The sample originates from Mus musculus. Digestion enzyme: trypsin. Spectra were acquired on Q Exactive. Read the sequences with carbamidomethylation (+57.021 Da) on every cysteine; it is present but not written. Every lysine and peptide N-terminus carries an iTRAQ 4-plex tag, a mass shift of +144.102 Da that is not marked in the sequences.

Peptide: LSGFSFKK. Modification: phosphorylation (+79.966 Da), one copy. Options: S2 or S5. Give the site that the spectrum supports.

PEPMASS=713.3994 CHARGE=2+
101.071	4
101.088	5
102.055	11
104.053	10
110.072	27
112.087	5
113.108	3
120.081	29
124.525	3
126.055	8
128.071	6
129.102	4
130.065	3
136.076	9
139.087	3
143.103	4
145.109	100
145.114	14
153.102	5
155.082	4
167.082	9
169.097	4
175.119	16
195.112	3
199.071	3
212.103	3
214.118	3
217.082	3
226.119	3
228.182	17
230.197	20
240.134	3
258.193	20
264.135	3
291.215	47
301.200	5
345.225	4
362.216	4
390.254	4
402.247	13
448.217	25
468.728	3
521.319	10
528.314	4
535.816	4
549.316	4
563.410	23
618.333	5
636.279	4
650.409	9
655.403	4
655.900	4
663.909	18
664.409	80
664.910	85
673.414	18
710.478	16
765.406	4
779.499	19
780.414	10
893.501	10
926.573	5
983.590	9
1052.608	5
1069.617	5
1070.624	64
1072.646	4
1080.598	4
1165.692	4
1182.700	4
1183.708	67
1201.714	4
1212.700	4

S5 fits b2 at 345.225, b3 at 402.247 and b4 at 549.316; the alternative, S2, fails to. Site: S5. Peptide: LSGFS(ph)FKK.

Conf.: firm
Ion assignments:
ion	m/z
tag ion	145.109
p-H3PO4++ isotope	664.910
p-H3PO4++	664.409
y7-H3PO4	1070.624
y1	291.215
imm F	120.081
y2	563.410
b1	258.193
a1	230.197
y4-H3PO4	779.499
y3	710.478
b3	402.247
a4	521.319
y6-H3PO4	983.590
y5-H3PO4	926.573
b5-H3PO4	618.333
y7-H3PO4++	535.816
b4	549.316
y4-H3PO4++	390.254
b6-H3PO4	765.406
b2	345.225